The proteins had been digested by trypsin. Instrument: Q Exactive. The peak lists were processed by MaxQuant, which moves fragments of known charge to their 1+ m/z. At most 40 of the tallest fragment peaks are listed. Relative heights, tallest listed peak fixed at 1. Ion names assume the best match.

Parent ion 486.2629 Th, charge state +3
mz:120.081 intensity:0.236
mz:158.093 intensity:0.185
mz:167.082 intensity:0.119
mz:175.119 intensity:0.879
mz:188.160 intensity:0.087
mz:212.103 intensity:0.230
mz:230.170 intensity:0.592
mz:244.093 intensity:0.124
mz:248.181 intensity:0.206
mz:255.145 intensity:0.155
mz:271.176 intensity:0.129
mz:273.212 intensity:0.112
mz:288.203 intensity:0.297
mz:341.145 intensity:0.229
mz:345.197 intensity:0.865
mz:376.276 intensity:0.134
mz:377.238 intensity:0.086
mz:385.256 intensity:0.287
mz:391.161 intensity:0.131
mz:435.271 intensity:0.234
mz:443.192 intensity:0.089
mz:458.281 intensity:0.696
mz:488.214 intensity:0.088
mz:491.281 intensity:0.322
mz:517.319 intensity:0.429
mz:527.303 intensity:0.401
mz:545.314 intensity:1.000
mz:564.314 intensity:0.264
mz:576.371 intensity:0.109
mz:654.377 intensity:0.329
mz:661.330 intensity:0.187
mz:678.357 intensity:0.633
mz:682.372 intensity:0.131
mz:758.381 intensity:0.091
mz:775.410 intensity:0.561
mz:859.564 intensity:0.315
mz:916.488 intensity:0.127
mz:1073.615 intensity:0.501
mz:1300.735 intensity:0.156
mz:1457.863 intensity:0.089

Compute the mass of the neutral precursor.
The expression (m/z − 1.00728) × 3 evaluates to 1455.767 Da.

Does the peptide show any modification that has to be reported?
Modified: yes (a TMT 6/10/11-plex tag on the N-terminus).

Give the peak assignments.
120.081 imm. F, 158.093 y1-NH3, 175.119 y1, 212.103 internal PN, 230.170 tag ion, 244.093 internal NE, 271.176 y2-NH3, 288.203 y2, 341.145 internal PNE, 345.197 b1, 391.161 internal NEF, 435.271 y3, 458.281 b2, 488.214 internal PNEF, 517.319 a3, 527.303 b3-H2O, 545.314 b3, 564.314 y4, 654.377 a4, 661.330 y5-NH3, 678.357 y5, 682.372 b4, 758.381 y6-NH3, 775.410 y6

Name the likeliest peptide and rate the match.
[TMT6plex]-DLSHPNEFIR 99%